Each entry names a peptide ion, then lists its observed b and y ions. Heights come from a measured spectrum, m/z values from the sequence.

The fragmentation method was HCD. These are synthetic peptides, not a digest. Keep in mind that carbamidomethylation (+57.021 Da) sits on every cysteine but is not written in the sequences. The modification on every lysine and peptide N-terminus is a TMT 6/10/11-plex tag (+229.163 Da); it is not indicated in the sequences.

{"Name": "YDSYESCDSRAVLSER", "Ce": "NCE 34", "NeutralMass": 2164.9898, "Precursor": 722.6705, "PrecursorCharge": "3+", "mz_values": [175.1190, 304.1616, 391.1936, 393.2336, 459.2618, 504.2776, 508.2605, 516.7753, 595.2925, 603.3461, 640.3066, 674.3832, 704.8279, 746.8142, 758.3558, 782.3328, 786.3596, 829.8755, 831.8670, 887.3984, 888.4091, 917.5163, 931.9250, 996.4464, 1249.4880], "intensity_values": [25, 1, 3, 3, 100, 6, 14, 2, 6, 3, 17, 19, 1, 4, 7, 2, 1, 13, 5, 14, 8, 1, 3, 10, 12], "ion": ["y1", "y2", "y3", "b1", "y8²⁺", "y4", "b2", "y9²⁺", "b3", "y5", "y11²⁺", "y6", "y12²⁺", "b10²⁺", "b4", "b11²⁺", "y13²⁺", "y14²⁺", "b12²⁺", "b5", "b13²⁺", "y8", "b14²⁺", "b15²⁺", "b8"]}

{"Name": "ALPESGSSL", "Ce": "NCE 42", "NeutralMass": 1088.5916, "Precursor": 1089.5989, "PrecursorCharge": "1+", "mz_values": [219.1339, 301.2073, 414.2914, 640.3867], "intensity_values": [3, 100, 23, 3], "ion": ["y2", "b1", "b2", "b4"]}

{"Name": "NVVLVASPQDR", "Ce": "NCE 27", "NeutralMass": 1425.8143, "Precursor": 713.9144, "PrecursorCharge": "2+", "mz_values": [175.1190, 290.1459, 344.2131, 443.2816, 515.2573, 542.3500, 602.2892, 655.4340, 673.3264, 754.5024, 772.3948, 825.5396, 885.4789, 912.5716, 984.5472, 1083.6157, 1252.7098], "intensity_values": [100, 3, 41, 66, 15, 49, 18, 40, 32, 36, 23, 21, 29, 23, 28, 9, 18], "ion": ["y1", "y2", "b1", "b2", "y4", "b3", "y5", "b4", "y6", "b5", "y7", "b6", "y8", "b7", "y9", "y10", "b10"]}

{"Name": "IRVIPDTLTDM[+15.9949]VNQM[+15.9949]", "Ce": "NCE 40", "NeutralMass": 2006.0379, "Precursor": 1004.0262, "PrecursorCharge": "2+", "mz_values": [166.0532, 294.1118, 343.2543, 408.1548, 499.3554, 512.8213, 569.3633, 598.4238, 619.8871, 677.4006, 711.5079, 750.9183, 923.5876, 1024.6353, 1137.7194, 1238.7670, 1353.7939], "intensity_values": [13, 6, 10, 5, 18, 17, 17, 11, 13, 100, 16, 7, 49, 8, 5, 3, 19], "ion": ["y1", "y2", "b1", "y3", "b2", "b7²⁺", "b8²⁺", "b3", "b9²⁺", "b10²⁺", "b4", "b11²⁺", "b6", "b7", "b8", "b9", "b10"]}

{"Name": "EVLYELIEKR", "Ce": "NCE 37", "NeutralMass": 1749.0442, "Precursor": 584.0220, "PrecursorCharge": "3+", "mz_values": [175.1190, 266.6920, 331.2133, 359.2128, 387.7554, 444.2974, 458.2812, 508.8187, 532.3768, 571.3653, 590.3504, 646.8924, 661.4194, 696.4266, 734.4286, 774.5035, 788.4736, 863.4712, 887.5876, 976.5552, 1016.6302, 1089.6393, 1179.6935, 1218.6819, 1292.7776, 1391.8459], "intensity_values": [44, 96, 18, 38, 8, 82, 40, 5, 12, 74, 16, 24, 8, 39, 45, 18, 37, 100, 9, 40, 11, 11, 14, 15, 8, 2], "ion": ["y1", "y2²⁺", "y3²⁺", "b1", "y4²⁺", "y5²⁺", "b2", "y6²⁺", "y2", "b3", "y7²⁺", "y8²⁺", "y3", "y9²⁺", "b4", "y4", "b9²⁺", "b5", "y5", "b6", "y6", "b7", "y7", "b8", "y8", "y9"]}

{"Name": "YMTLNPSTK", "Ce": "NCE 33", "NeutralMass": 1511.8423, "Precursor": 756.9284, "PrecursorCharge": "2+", "mz_values": [376.2757, 393.2336, 477.3234, 524.2740, 564.3555, 625.3217, 661.4082, 738.4058, 775.4511, 852.4487, 888.5352, 989.5829, 1036.5334, 1120.6234, 1137.5812], "intensity_values": [26, 37, 12, 25, 7, 39, 100, 39, 39, 66, 15, 24, 6, 22, 5], "ion": ["y1", "b1", "y2", "b2", "y3", "b3", "y4", "b4", "y5", "b5", "y6", "y7", "b7", "y8", "b8"]}

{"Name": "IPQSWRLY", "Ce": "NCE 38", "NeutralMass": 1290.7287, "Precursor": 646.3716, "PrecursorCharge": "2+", "mz_values": [182.0812, 295.1652, 343.2543, 440.3070, 451.2664, 475.2481, 499.2927, 555.8347, 568.3656, 724.3777, 841.4769, 852.4363, 949.4890], "intensity_values": [3, 4, 76, 2, 2, 4, 24, 3, 8, 7, 4, 5, 100], "ion": ["y1", "y2", "b1", "b2", "y3", "y7²⁺", "b6²⁺", "b7²⁺", "b3", "y5", "b5", "y6", "y7"]}

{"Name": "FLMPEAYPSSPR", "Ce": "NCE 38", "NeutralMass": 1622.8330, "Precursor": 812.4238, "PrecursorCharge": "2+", "mz_values": [175.1190, 272.1717, 359.2037, 377.2386, 446.2358, 490.3227, 543.2885, 621.3632, 706.3519, 718.4160, 777.3890, 847.4586, 906.4316, 918.4957, 1003.4843, 1081.5590, 1134.5248, 1247.6089, 1265.6438, 1352.6758, 1449.7285], "intensity_values": [10, 21, 8, 100, 1, 98, 23, 72, 8, 1, 34, 21, 4, 26, 69, 14, 24, 25, 1, 1, 2], "ion": ["y1", "y2", "y3", "b1", "y4", "b2", "y5", "b3", "y6", "b4", "y7", "b5", "y8", "b6", "y9", "b7", "y10", "y11", "b9", "b10", "b11"]}

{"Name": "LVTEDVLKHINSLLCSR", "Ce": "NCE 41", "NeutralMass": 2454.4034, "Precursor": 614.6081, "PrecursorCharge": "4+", "mz_values": [175.1190, 262.1510, 343.2543, 422.1816, 442.3227, 498.6412, 535.2657, 536.3359, 543.3704, 550.2875, 556.9976, 574.3502, 603.3609, 648.3497, 672.4130, 678.9288, 728.9164, 735.3818, 747.4583, 785.4584, 787.4399, 849.4247, 886.5083, 962.5088, 999.5924, 1099.5677], "intensity_values": [14, 3, 25, 10, 27, 8, 22, 4, 14, 4, 2, 7, 3, 10, 13, 100, 11, 22, 14, 6, 77, 74, 19, 21, 9, 10], "ion": ["y1", "y2", "b1", "y3", "b2", "b9³⁺", "y4", "b10³⁺", "b3", "y9²⁺", "y12³⁺", "b11³⁺", "b12³⁺", "y5", "b4", "b8²⁺", "y10²⁺", "y6", "b9²⁺", "y11²⁺", "b5", "y7", "b6", "y8", "b7", "y9"]}

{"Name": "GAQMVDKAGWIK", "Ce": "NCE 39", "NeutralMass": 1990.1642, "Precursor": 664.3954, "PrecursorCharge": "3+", "mz_values": [287.1917, 358.2288, 376.2757, 486.2874, 489.3598, 580.8814, 594.8442, 617.3278, 630.3627, 638.3949, 658.8735, 675.4391, 687.9291, 716.3962, 732.4606, 751.9131, 753.4493, 803.4977, 808.4551, 817.4786, 831.4232, 852.9972, 1160.7556, 1275.7825, 1316.7396, 1374.8510], "intensity_values": [20, 25, 74, 38, 36, 100, 28, 32, 22, 10, 29, 16, 8, 18, 36, 28, 12, 22, 12, 13, 65, 6, 2, 3, 2, 2], "ion": ["b1", "b2", "y1", "b3", "y2", "y6²⁺", "b7²⁺", "b4", "b8²⁺", "y7²⁺", "b9²⁺", "y3", "y8²⁺", "b5", "y4", "b10²⁺", "y9²⁺", "y5", "b11²⁺", "y10²⁺", "b6", "y11²⁺", "y6", "y7", "b9", "y8"]}

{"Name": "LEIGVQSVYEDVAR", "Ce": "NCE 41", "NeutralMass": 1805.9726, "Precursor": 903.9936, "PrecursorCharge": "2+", "mz_values": [175.1190, 246.1561, 343.2543, 345.2245, 460.2514, 472.2969, 585.3809, 589.2940, 642.4024, 741.4708, 752.3574, 851.4258, 869.5294, 956.5614, 1055.6299, 1066.5164, 1165.5848, 1218.6931, 1222.6062, 1335.6903, 1462.7627, 1464.7329], "intensity_values": [70, 14, 49, 90, 23, 100, 23, 5, 57, 32, 8, 5, 18, 16, 4, 5, 3, 1, 15, 11, 3, 7], "ion": ["y1", "y2", "b1", "y3", "y4", "b2", "b3", "y5", "b4", "b5", "y6", "y7", "b6", "b7", "b8", "y9", "y10", "b9", "y11", "y12", "b11", "y13"]}

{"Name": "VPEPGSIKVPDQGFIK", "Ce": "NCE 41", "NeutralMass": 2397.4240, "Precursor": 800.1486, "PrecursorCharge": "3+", "mz_values": [329.2386, 376.2757, 426.2914, 489.3598, 555.3340, 633.8947, 636.4282, 683.4290, 693.4497, 709.4082, 745.4608, 789.4688, 796.4402, 802.0028, 821.5082, 845.5188, 874.0295, 909.5243, 922.5559, 936.5352, 1033.5880, 1035.6036, 1132.6564], "intensity_values": [100, 50, 3, 19, 17, 14, 7, 4, 13, 2, 3, 3, 4, 1, 17, 2, 1, 2, 15, 4, 37, 8, 6], "ion": ["b1", "y1", "b2", "y2", "b3", "b8²⁺", "y3", "b9²⁺", "y4", "b5", "y9²⁺", "b11²⁺", "b6", "y10²⁺", "y5", "y11²⁺", "y12²⁺", "b7", "y13²⁺", "y6", "y7", "y15²⁺", "y8"]}

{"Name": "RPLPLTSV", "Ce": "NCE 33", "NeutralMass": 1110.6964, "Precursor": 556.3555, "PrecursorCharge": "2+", "mz_values": [118.0863, 205.1183, 306.1660, 347.2341, 386.2713, 403.7761, 454.3000, 483.3241, 497.8160, 516.3028, 596.4081, 726.4396, 806.5450, 907.5927, 994.6247], "intensity_values": [9, 60, 18, 20, 19, 48, 92, 5, 100, 23, 20, 5, 27, 17, 5], "ion": ["y1", "y2", "y3", "b4²⁺", "b1", "b5²⁺", "b6²⁺", "b2", "b7²⁺", "y5", "b3", "y7", "b5", "b6", "b7"]}

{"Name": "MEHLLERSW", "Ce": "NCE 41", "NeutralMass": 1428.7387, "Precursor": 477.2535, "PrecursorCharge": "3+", "mz_values": [205.0972, 292.1292, 314.1597, 361.2107, 370.7018, 448.2303, 490.2533, 577.2729, 627.3122, 690.3569, 740.3962, 803.4410], "intensity_values": [3, 5, 12, 30, 2, 8, 100, 14, 27, 31, 2, 13], "ion": ["y1", "y2", "b3²⁺", "b1", "b4²⁺", "y3", "b2", "y4", "b3", "y5", "b4", "y6"]}